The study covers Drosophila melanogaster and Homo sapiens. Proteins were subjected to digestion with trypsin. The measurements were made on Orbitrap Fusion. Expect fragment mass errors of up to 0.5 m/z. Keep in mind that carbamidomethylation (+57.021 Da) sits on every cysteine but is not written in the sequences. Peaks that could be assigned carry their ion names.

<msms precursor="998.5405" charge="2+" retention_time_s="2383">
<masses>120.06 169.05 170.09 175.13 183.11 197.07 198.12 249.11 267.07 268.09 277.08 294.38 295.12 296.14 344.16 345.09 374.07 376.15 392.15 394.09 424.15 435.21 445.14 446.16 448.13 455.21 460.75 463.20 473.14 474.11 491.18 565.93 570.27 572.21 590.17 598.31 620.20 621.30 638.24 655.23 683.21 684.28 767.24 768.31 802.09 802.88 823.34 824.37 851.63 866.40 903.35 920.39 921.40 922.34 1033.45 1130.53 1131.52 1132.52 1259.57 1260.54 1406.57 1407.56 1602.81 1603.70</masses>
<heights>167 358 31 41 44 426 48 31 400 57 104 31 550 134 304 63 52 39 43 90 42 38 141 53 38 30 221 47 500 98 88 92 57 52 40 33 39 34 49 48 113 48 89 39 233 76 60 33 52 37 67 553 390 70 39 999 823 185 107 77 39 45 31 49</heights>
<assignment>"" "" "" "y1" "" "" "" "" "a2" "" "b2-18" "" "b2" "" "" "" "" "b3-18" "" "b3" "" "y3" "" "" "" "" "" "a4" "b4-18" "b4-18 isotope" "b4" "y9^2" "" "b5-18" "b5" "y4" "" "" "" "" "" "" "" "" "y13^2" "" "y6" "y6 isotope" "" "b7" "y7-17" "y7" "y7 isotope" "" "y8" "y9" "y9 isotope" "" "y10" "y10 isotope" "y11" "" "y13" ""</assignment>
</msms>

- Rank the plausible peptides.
  FFVPVFEPLPPQYFLR, good